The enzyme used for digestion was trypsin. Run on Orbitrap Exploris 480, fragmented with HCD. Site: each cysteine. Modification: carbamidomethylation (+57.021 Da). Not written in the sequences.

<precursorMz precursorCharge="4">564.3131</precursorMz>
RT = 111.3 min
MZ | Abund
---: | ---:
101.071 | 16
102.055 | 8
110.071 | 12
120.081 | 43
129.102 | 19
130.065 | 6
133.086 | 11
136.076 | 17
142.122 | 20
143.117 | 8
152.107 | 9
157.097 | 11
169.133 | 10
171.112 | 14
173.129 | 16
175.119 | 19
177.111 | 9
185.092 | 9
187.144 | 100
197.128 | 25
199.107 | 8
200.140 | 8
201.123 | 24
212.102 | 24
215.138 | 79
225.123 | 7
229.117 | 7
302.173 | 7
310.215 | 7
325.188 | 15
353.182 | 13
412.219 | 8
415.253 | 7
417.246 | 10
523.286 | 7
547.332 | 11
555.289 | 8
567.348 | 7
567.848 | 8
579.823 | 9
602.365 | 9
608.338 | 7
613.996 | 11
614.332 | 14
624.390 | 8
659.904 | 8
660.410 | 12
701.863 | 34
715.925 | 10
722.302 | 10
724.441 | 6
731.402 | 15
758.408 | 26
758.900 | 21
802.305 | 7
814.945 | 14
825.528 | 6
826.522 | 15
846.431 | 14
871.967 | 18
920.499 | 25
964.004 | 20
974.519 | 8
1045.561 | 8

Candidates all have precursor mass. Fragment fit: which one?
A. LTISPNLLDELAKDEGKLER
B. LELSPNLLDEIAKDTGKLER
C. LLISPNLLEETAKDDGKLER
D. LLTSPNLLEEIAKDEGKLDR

Answer: A

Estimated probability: 0.99
Peak identities: 102.055 -> imm(E), 157.097 -> internal SP-CO, 173.129 -> internal IS-CO, 175.119 -> y1, 185.092 -> internal SP, 187.144 -> a2, 197.128 -> b2-H2O, 200.140 -> internal AK, 201.123 -> internal IS, 212.102 -> internal PN, 215.138 -> b2, 229.117 -> internal LD, 302.173 -> internal TIS, 310.215 -> b3-H2O, 325.188 -> internal PNL, 412.219 -> internal ISPN, 415.253 -> b4, 417.246 -> y3, 523.286 -> y9(2+), 579.823 -> y10(2+), 602.365 -> y5, 608.338 -> b6-H2O, 613.996 -> y16(3+), 614.332 -> y16(3+)+i, 701.863 -> y12(2+), 731.402 -> y6, 758.408 -> y13(2+), 814.945 -> y14(2+), 846.431 -> y7, 871.967 -> y15(2+), 920.499 -> y16(2+), 964.004 -> y17(2+), 974.519 -> y8, 1045.561 -> y9